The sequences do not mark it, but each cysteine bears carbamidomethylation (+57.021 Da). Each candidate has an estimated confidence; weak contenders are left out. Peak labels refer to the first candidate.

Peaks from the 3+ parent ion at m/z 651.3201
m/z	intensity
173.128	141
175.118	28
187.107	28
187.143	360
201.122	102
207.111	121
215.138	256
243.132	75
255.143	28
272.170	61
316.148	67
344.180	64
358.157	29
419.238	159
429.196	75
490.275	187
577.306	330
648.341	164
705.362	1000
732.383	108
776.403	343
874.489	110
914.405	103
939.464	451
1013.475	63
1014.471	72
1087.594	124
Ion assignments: -
ID: unidentified

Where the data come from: Proteolysis: trypsin. MS/MS acquired on Q Exactive.